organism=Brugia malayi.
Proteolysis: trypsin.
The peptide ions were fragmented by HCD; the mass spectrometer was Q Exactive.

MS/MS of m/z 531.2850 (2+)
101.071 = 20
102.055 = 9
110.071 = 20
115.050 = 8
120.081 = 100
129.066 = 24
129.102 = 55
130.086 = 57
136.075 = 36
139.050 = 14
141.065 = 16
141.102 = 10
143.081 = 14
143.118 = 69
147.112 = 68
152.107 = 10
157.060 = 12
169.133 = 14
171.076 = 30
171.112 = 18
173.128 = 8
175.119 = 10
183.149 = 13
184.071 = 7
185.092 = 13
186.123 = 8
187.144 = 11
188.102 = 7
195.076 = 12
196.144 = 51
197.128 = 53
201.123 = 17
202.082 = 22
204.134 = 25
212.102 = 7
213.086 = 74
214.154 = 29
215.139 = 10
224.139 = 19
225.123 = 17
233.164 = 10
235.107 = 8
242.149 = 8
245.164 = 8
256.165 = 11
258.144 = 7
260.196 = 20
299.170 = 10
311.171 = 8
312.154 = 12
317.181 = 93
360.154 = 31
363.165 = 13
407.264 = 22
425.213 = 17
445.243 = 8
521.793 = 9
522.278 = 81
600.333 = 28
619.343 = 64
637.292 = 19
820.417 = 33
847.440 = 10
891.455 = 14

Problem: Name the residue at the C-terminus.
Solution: Lysine (K)

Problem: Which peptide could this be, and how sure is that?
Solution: QLSNPDFLK
Confidence: confident, 99%
Alternative assignments: -

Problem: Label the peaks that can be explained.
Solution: 147.112 y1; 260.196 y2; 407.264 y3; 619.343 y5; 820.417 y7; 242.149 b2; 129.102 y1-H2O; 130.086 y1-NH3; 224.139 b2-H2O; 225.123 b2-NH3; 311.171 b3-H2O; 312.154 b3-NH3; 425.213 b4-H2O; 637.292 b6-H2O; 101.071 a1; 214.154 a2; 522.278 precursor-H2O++; 360.154 internal PDF; 120.081 immonium F

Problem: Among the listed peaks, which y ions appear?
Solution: y1, y2, y3, y5 and y7.

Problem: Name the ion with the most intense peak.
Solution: That peak, m/z 120.081, is immonium F: the immonium ion of phenylalanine.

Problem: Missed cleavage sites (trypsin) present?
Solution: Missed cleavages: none.

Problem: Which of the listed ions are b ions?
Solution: b2.